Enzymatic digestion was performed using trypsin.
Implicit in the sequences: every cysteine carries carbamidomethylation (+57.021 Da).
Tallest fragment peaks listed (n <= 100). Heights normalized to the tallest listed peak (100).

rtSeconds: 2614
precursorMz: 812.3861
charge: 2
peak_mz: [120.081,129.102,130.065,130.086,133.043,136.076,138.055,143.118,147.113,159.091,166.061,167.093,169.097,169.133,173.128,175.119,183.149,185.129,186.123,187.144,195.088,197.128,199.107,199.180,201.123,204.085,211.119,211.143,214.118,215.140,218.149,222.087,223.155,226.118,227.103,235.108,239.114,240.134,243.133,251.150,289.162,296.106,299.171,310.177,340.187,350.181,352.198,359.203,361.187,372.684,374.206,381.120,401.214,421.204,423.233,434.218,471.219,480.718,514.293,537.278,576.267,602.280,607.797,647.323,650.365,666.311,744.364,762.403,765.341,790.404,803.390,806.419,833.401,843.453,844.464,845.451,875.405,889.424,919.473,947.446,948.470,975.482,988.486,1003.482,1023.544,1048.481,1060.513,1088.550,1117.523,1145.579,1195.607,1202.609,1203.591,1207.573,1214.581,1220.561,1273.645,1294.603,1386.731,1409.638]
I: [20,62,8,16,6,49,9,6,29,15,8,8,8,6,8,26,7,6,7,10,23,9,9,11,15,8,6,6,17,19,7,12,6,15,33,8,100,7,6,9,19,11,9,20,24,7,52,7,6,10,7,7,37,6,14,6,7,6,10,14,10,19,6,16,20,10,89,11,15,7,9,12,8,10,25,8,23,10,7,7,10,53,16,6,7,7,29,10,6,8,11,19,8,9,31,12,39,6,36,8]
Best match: ITDSFGCTEVIPER, 90%
Formula: C69H110N18O25S
Monoisotopic mass: 1622.7610 Da
Precursor error: -2.1 ppm
Matched intensity: 14%
Bond coverage: 9 of 13
Order not shown by the fragments: I1-T2, T8-V10, P12-E13
Labelled peaks:
120.081  imm F
133.043  imm C(cam)
175.119  y1
187.144  a2
197.128  b2-18
215.140  b2
401.214  y3
514.293  y4
803.390  precursor-18^2
843.453  y7
1003.482  y8
1060.513  y9
1207.573  y10
1294.603  y11
1409.638  y12
Likely interfering peptide: THLANLPIYYEYK/2 at m/z 812.92, with y1 147.113, b2 239.114, y2 310.177, b3 352.198, b4 423.233, b5 537.278, y4 602.280, b6 650.365, y5 765.341, y7 975.482, y9 1202.609, y10 1273.645, y11 1386.731